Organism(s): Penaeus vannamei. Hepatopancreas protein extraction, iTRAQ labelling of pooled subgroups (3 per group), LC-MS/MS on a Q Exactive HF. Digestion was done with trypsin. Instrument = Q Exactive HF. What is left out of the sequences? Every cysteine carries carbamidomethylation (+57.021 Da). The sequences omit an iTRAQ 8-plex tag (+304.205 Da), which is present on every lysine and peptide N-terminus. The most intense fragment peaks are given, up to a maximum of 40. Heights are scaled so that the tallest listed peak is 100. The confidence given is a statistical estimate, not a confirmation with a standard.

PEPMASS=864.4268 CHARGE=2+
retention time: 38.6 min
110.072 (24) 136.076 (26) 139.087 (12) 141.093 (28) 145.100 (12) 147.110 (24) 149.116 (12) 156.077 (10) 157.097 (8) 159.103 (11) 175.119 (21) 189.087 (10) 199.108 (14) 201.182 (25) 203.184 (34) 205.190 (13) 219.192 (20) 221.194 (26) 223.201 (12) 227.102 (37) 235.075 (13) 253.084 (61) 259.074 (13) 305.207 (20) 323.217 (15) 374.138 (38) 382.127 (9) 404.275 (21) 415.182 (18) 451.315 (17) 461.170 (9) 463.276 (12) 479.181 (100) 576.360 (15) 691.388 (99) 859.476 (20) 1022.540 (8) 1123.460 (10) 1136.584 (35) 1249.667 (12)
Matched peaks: 253.084 y2, 382.127 y3, 479.181 y4, 463.276 b2, 576.360 b3, 691.388 b4, 859.476 b6, 1022.540 b7, 1136.584 b8, 1249.667 b9, 189.087 y2-CH4SO, 235.075 y2-H2O, 415.182 y4-CH4SO, 461.170 y4-H2O, 199.108 internal PE-CO, 227.102 internal PE, 374.138 internal PEM(+15.99), 136.076 imm. Y
Best hit: GTIDPAYNIPEM(+15.99)S
Confidence: confident
Modifications: oxidation on M12
Formula: C68[13C]7H118N17[15N]O26S
Calculated monoisotopic mass: 1726.8391 Da
Precursor error: -0.0 ppm
Cleavages seen: 9 of 12
Observed mass: 1726.839 Da
Termini: one end was not made by the enzyme
Order not shown by the fragments: G1-T2, P5-A6, M12-S13